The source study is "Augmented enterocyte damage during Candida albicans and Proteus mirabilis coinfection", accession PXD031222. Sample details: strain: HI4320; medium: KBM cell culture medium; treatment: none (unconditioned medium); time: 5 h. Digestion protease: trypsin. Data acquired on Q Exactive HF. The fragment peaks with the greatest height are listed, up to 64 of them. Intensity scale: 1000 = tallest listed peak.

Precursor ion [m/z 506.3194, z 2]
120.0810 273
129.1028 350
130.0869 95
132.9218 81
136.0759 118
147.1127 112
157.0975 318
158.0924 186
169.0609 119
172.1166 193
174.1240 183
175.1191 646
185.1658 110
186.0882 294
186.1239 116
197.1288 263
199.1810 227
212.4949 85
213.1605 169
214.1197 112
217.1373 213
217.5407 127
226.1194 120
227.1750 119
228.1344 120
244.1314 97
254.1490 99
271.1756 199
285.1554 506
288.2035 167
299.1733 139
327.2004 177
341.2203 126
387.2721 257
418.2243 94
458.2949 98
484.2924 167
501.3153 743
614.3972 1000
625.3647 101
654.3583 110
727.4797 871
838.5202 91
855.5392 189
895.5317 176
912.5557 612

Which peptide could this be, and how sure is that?
VGQLLNVLR [very strong, 99%]

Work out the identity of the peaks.
129.1028 a2+, 157.0975 b2+, 158.0924 y1-NH3+, 175.1191 y1+, 185.1658 internal-VL-CO, 186.0882 internal-GQ, 186.1239 internal-NV-CO, 199.1810 internal-LL-CO, 213.1605 internal-VL, 214.1197 internal-NV, 227.1750 internal-LL, 228.1344 internal-LN, 271.1756 y2-NH3+, 285.1554 b3+, 288.2035 y2+, 299.1733 internal-GQL, 327.2004 internal-LNV, 341.2203 internal-LLN, 387.2721 y3+, 484.2924 y4-NH3+, 501.3153 y4+, 614.3972 y5+, 625.3647 b6+, 727.4797 y6+, 838.5202 y7-NH3+, 855.5392 y7+, 895.5317 y8-NH3+, 912.5557 y8+

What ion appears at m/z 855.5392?
What appears at m/z 855.5392 is y7+, namely the last 7 residues (QLLNVLR), charge 1+.

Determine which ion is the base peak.
mz=614.3972; ion=y5+; description=the last 5 residues (LNVLR), charge 1+